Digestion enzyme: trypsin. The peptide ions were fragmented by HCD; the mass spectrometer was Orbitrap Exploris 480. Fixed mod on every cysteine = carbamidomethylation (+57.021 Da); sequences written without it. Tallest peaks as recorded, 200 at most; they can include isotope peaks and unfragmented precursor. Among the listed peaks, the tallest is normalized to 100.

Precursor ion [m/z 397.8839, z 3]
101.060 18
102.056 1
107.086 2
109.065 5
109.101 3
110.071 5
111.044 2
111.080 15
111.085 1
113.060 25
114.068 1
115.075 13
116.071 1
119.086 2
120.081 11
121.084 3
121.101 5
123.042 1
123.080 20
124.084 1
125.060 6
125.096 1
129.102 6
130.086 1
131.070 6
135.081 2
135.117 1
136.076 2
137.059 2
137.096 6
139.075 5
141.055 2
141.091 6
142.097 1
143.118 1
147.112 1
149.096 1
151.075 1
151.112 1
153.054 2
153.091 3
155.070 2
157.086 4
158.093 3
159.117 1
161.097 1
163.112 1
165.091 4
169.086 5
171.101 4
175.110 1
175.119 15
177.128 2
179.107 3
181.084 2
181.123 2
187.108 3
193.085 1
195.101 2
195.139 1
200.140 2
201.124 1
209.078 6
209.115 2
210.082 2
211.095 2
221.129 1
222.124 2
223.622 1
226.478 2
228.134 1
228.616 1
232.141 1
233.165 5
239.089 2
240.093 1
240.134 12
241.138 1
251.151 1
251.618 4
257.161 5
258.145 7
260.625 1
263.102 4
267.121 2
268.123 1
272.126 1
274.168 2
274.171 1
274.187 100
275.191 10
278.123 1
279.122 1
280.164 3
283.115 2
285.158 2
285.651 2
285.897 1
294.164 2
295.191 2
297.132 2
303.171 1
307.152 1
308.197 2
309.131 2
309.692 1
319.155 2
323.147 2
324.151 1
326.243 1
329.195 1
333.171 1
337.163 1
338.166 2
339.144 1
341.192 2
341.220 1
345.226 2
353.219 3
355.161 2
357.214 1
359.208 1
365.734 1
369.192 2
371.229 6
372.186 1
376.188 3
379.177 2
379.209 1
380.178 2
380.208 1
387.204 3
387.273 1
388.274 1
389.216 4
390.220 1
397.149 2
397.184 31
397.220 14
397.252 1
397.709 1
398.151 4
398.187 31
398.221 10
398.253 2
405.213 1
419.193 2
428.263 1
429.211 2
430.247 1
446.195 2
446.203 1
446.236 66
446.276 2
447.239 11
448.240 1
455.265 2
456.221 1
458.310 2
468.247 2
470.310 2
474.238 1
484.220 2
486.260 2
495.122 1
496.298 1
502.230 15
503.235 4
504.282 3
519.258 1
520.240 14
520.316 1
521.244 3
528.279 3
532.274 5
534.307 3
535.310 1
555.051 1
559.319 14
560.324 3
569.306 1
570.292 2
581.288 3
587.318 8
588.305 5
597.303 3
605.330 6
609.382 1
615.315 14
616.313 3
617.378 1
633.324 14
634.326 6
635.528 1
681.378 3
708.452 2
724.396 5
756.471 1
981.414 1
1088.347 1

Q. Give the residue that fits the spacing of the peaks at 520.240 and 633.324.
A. Between the peaks lies a gap of 113.084, matching leucine or isoleucine (L/I), for which the residue mass is 113.084.

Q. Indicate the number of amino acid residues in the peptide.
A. The peptide is 10 residues long.

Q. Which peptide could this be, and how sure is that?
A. EKFDIIGDVR
Conf.: 0.99

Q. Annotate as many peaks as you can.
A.
- 102.056: a1
- 120.081: F immonium
- 121.084: F immonium iso1
- 158.093: y1-NH3
- 175.119: y1
- 223.622: y4++
- 240.134: b2-H2O
- 241.138: b2-H2O iso1
- 251.618: b4-H2O++
- 257.161: y2-NH3
- 258.145: b2
- 260.625: b4++
- 263.102: internal FD
- 272.126: internal GDV
- 274.187: y2
- 275.191: y2 iso1
- 280.164: y5++
- 372.186: y3-NH3
- 376.188: internal FDI
- 387.204: b3-H2O
- 389.216: y3
- 390.220: y3 iso1
- 405.213: b3
- 429.211: y4-NH3
- 446.236: y4
- 447.239: y4 iso1
- 448.240: y4 iso2
- 502.230: b4-H2O
- 503.235: b4-H2O iso1
- 504.282: internal KFDI
- 520.240: b4
- 521.244: b4 iso1
- 559.319: y5
- 560.324: y5 iso1
- 605.330: a5
- 615.315: b5-H2O
- 616.313: b5-H2O iso1
- 633.324: b5
- 634.326: b5 iso1

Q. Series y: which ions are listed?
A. y1, y2, y3, y4 and y5.